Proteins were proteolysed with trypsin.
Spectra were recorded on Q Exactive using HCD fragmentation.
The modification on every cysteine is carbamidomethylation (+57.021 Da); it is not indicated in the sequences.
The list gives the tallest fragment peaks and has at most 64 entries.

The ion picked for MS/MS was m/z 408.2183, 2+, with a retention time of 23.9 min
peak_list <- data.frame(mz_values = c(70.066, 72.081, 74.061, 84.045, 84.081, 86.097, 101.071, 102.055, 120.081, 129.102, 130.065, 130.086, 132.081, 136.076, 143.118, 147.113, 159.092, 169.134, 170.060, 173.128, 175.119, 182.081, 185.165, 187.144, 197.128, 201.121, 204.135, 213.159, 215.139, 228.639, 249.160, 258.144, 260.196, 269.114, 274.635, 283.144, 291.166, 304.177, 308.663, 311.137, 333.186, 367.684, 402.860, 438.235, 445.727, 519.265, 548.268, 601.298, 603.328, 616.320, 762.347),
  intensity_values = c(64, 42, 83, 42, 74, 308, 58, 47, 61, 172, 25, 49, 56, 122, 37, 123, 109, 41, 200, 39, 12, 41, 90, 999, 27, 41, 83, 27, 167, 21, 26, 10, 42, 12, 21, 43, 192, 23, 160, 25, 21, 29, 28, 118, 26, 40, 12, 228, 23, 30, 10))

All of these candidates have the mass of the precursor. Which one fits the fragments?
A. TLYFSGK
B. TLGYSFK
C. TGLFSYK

A; TLYFSGK. Totals of matched b and y ions: 6 for A, 3 for B and 1 for C.

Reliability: 99%
Fragment matches: {"a2": 187.144, "imm(L/I)": 86.097, "y5": 601.298, "y3": 291.166, "y1-18": 129.102, "b2": 215.139, "y1": 147.113, "imm(Y)": 136.076, "y4": 438.235, "a1": 74.061, "y2": 204.135, "imm(K-17)": 84.081, "imm(F)": 120.081, "y1-17": 130.086, "int(YF-28)": 283.144, "b2-18": 197.128, "int(YF)": 311.137}